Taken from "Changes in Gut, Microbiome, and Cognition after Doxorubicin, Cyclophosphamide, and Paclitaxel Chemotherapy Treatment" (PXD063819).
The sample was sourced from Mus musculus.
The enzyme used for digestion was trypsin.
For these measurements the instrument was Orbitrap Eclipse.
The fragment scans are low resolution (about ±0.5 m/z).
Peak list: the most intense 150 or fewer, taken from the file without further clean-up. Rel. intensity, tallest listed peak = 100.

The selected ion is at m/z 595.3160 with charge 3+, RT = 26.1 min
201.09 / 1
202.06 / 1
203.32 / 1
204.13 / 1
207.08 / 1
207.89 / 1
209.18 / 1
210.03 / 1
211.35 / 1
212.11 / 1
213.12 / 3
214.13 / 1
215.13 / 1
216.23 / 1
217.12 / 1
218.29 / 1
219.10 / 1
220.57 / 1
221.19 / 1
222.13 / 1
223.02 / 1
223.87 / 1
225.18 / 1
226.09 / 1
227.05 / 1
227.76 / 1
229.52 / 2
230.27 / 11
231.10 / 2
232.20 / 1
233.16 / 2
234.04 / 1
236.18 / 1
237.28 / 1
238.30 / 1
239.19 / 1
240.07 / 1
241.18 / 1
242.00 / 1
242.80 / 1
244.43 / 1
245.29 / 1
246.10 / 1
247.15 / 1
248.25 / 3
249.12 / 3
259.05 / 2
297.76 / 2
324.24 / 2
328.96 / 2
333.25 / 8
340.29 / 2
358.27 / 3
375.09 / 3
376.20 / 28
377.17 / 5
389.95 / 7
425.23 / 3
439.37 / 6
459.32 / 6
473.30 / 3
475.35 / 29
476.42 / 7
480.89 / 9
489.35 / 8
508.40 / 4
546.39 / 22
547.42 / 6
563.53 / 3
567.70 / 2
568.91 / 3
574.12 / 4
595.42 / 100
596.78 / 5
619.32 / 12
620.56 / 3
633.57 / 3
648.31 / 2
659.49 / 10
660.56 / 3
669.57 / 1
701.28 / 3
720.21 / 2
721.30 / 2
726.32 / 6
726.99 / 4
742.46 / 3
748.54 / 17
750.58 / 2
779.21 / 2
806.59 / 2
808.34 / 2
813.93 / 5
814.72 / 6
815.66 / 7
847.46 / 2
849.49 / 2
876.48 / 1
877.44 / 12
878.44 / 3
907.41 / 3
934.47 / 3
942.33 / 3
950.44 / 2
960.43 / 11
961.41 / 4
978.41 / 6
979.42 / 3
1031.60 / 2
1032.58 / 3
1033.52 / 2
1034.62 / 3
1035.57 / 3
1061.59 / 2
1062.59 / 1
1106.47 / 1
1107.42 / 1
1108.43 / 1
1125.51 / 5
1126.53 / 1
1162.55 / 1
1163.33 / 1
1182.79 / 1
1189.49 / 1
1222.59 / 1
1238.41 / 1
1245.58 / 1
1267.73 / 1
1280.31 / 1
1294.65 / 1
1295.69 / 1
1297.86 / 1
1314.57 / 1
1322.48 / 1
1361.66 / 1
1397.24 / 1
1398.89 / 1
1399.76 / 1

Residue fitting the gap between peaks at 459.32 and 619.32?
A difference of 160.00 is observed; it matches cysteine (C) with carbamidomethylation, residue mass 160.03.

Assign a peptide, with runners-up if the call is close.
(tmt)-QTC(cam)EETM(ox)LAVK(tmt) (near certain)

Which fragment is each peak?
475.35 y2 | 376.20 y1 | 546.39 y3 | 748.54 b4 | 877.44 b5 | 619.32 b3 | 230.27 b2 2+ | 960.43 b6-H2O | 659.49 y4 | 480.89 b6-H2O 2+ | 476.42 y2 M+1 | 459.32 b2 | 439.37 b5 2+ | 547.42 y3 M+1 | 978.41 b6 | 377.17 y1 M+1 | 1125.51 b7 | 979.42 b6 M+1 | 878.44 b5 M+1 | 358.27 b1 | 563.53 b7 2+ | 660.56 y4 M+1 | 806.59 y5 | 1126.53 b7 M+1 | 1107.42 b7-H2O | 1108.43 b7-H2O M+1